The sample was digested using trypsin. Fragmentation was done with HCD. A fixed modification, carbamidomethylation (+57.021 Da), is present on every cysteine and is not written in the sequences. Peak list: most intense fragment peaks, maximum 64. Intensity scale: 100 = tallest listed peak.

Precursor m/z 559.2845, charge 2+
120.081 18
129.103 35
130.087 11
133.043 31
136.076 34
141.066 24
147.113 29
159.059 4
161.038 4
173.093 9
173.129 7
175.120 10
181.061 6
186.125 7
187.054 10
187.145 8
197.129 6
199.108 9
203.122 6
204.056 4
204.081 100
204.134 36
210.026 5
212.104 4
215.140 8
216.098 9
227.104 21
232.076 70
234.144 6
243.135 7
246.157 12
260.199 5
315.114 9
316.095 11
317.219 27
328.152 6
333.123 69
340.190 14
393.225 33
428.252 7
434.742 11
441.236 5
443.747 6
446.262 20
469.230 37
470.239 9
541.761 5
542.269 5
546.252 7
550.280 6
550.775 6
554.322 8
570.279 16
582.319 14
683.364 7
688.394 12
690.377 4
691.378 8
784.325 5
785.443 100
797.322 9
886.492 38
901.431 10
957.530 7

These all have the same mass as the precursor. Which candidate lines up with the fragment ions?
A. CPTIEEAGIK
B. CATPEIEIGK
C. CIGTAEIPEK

Candidate B, CATPEIEIGK. The b and y ion matches total 4 for A, 12 for B and 2 for C.

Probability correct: 99%
Interpreted peaks: 147.113 y1; 204.134 y2; 317.219 y3; 446.262 y4; 688.394 y6; 785.443 y7; 393.225 y7 2+; 886.492 y8; 443.747 y8 2+; 957.530 y9; 232.076 b2; 333.123 b3; 129.103 y1-H2O; 130.087 y1-NH3; 186.125 y2-H2O; 428.252 y4-H2O; 434.742 y8-H2O 2+; 315.114 b3-H2O; 133.043 a1; 204.081 a2; 550.280 precursor-H2O 2+; 550.775 precursor-NH3 2+; 173.093 int(AT); 199.108 int(TP); 215.140 int(EI-CO); 227.104 int(PE); 243.135 int(EI); 328.152 int(TPE); 340.190 int(PEI); 441.236 int(TPEI); 469.230 int(PEIE); 582.319 int(PEIEI)